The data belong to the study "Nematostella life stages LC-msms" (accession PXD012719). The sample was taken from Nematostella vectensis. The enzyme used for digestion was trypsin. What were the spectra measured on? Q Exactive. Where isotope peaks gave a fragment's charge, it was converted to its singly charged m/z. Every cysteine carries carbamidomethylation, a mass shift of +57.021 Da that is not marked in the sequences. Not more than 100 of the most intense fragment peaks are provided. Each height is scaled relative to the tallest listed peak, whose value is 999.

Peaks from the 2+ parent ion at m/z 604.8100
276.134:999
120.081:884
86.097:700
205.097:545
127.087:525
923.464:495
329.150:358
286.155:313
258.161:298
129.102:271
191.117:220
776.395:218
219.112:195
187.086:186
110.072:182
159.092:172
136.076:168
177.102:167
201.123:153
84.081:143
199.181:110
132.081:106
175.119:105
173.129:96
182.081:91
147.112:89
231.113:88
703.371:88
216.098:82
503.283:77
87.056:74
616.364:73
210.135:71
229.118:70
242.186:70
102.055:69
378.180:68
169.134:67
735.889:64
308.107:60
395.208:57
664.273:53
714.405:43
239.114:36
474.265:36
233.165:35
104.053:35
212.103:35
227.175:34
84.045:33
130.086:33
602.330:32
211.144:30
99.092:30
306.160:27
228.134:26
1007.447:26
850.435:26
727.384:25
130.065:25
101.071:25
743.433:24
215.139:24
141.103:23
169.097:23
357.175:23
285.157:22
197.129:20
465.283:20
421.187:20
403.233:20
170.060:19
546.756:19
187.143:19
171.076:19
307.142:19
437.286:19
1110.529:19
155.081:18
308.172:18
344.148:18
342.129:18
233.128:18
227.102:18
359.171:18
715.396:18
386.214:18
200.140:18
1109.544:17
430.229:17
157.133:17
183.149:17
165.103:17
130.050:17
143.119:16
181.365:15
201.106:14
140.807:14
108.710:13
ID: VWFCINEIK - confident, 99%
Mods: only the fixed ones
Elemental formula: C57H85N13O14S
Mass error: -0.4 ppm
Share of listed intensity explained: 40%
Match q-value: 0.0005
From protein: EGF-like domain-containing protein (NEMVEDRAFT_v1g92522, A7RT96)
Precursor neutral mass: 1207.605 Da
Order not shown by the fragments: N6-I8
Peak labels: 120.081 (immonium F), 86.097 (immonium L/I), 923.464 (y7), 286.155 (b2), 258.161 (a2), 129.102 (y1-H2O), 776.395 (y6), 159.092 (immonium W), 84.081 (immonium K-NH3), 147.112 (y1), 503.283 (y4), 87.056 (immonium N), 616.364 (y5), 242.186 (y2-H2O), 102.055 (immonium E), 84.045 (immonium E-H2O), 130.086 (y1-NH3), 357.175 (int INE), 421.187 (int FCI), 546.756 (y8-NH3++), 1109.544 (y8)